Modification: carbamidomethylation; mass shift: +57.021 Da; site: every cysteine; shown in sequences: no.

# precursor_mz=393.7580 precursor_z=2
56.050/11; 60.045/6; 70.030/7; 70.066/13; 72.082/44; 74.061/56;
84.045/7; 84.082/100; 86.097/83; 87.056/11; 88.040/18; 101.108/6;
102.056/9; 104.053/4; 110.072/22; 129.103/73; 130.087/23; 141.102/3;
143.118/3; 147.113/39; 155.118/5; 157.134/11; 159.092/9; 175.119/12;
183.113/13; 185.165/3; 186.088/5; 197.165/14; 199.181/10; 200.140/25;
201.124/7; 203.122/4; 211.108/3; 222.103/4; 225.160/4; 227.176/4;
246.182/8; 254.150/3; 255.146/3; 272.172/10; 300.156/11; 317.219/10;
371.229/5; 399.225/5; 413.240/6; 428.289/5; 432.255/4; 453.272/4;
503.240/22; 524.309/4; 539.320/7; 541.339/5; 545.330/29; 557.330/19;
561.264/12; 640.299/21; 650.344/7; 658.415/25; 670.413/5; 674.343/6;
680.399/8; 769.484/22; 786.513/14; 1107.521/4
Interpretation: KIIDAVK - medium; alternatively KLIDAVK - very low
The I/L forms fit the peaks equally well.
Measured neutral mass: 785.501 Da
Annotation under the best match:
m/z 72.082: imm. V
m/z 84.082: imm. K-NH3
m/z 86.097: imm. L/I
m/z 88.040: imm. D
m/z 101.108: a1
m/z 129.103: y1-H2O
m/z 130.087: y1-NH3
m/z 147.113: y1
m/z 225.160: b2-NH3
m/z 246.182: y2
m/z 300.156: int IDA
m/z 317.219: y3
m/z 399.225: int IDAV
m/z 413.240: int IIDA
m/z 453.272: b4-NH3
m/z 524.309: b5-NH3
m/z 541.339: b5
m/z 545.330: y5
m/z 658.415: y6
m/z 786.513: p

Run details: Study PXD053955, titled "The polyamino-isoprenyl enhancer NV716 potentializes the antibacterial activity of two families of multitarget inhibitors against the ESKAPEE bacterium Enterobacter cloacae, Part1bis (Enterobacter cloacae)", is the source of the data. Sample origin: Enterobacter cloacae. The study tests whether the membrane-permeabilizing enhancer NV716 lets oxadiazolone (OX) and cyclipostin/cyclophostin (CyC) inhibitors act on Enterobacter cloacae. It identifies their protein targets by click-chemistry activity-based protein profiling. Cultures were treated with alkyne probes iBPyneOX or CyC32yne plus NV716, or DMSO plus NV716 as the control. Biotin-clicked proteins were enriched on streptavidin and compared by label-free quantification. Sample details: strain: ATCC 23355; material: cell lysate; extract: streptavidin enrichment of click-labelled proteins. The enzyme used for digestion was trypsin. The instrument in this experiment was Q Exactive Plus. Multiply charged fragments may be listed at their singly charged m/z, since the data were charge-deconvoluted.